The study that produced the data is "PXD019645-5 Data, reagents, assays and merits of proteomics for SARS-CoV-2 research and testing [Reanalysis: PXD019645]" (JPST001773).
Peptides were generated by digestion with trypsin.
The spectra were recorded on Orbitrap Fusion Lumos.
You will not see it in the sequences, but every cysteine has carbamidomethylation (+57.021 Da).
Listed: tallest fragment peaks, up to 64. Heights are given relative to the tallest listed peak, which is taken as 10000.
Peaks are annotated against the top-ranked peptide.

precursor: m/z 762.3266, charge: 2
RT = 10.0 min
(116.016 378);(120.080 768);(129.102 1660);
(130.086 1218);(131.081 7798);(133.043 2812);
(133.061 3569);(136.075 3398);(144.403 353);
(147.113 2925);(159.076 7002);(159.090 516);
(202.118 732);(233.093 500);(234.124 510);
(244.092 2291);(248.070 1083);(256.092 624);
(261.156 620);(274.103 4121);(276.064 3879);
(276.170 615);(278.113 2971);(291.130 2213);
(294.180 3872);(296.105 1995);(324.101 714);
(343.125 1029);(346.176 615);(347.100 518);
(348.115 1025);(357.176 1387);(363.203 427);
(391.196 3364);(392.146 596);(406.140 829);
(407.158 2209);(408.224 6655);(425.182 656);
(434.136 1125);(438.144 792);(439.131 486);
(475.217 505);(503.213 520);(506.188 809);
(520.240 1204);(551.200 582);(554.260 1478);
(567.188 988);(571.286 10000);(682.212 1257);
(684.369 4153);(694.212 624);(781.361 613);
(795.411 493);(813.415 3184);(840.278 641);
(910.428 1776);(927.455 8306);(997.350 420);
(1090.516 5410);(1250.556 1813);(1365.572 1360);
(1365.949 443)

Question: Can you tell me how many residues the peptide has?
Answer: It contains 12 residues.

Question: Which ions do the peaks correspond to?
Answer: {"120.080": "immonium F", "129.102": "y1-H2O", "130.086": "y1-NH3", "131.081": "a2", "133.043": "immonium C(cam)", "136.075": "immonium Y", "147.113": "y1", "159.076": "b2", "244.092": "int NE", "248.070": "int DC-CO", "256.092": "b3-H2O", "274.103": "b3", "276.064": "int DC", "276.170": "y2-H2O", "278.113": "int YN", "294.180": "y2", "296.105": "int CY-CO", "324.101": "int CY", "347.100": "int ADC", "357.176": "int NEI", "391.196": "y3-NH3", "406.140": "a4", "407.158": "int YNE", "408.224": "y3", "425.182": "int YNF", "434.136": "b4", "438.144": "int CYN", "520.240": "int YNEI", "554.260": "y4-NH3", "567.188": "int CYNE", "571.286": "y4", "684.369": "y5", "694.212": "b6-NH3", "795.411": "y6-H2O", "813.415": "y6", "840.278": "b7", "910.428": "y7-NH3", "927.455": "y7", "1090.516": "y8", "1250.556": "y9", "1365.572": "y10"}

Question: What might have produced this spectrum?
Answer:
  SADCYNEIYNFK 99%

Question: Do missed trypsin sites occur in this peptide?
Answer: Zero missed sites.

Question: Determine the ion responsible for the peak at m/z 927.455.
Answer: That peak, m/z 927.455, is y7: the last 7 residues (NEIYNFK), charge 1+.

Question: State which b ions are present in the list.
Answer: b2, b3, b4 and b7.